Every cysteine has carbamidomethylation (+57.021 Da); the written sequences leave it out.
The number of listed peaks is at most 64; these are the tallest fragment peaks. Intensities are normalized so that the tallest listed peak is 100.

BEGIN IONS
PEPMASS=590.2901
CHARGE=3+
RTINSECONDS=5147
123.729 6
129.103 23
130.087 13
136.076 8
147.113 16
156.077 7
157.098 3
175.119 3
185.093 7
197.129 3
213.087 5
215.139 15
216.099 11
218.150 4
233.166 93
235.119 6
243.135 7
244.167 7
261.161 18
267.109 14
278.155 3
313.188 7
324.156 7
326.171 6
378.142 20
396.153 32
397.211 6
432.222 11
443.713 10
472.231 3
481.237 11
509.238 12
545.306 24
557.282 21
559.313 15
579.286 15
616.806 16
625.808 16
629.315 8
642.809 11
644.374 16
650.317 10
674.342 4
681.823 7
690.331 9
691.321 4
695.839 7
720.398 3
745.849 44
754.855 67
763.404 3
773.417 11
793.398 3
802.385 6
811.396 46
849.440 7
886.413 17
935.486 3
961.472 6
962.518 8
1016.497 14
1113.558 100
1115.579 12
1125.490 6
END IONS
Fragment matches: [(432.222, "y3"), (545.306, "y4"), (644.374, "y5"), (773.417, "y6"), (1016.497, "y9"), (1113.558, "y10"), (557.282, "y10^2+"), (625.808, "y11^2+"), (690.331, "y12^2+"), (754.855, "y13^2+"), (811.396, "y14^2+"), (261.161, "b2"), (1125.490, "b10"), (616.806, "y11-18^2+"), (681.823, "y12-17^2+"), (745.849, "y13-18^2+"), (802.385, "y14-18^2+"), (233.166, "a2"), (215.139, "int. LE-28"), (235.119, "int. HP"), (243.135, "int. LE"), (267.109, "int. EH"), (378.142, "int. EEH-18"), (396.153, "int. EEH"), (509.238, "int. LEEH")]
Plausible peptides:
1. FLEEHPGGEEVLREQ: 0.99
Elemental formula: C77H117N21O27
Theoretical neutral mass: 1767.8428 Da
Precursor error: +3.2 ppm
Matched intensity: 67%
Backbone bonds with an ion: 10 of 14
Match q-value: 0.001
Neutral mass: 1767.848 Da
Order taken from the database: G7-E9, R13-Q15

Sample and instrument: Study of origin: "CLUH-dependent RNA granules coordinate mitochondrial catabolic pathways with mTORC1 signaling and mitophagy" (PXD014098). The sample under study is from Mus musculus. Experimental condition: material: primary hepatocytes; genotype: liver-specific Cluh knockout. Protein digestion was performed with trypsin. The mass spectrometer used was Q Exactive, with HCD as the fragmentation method.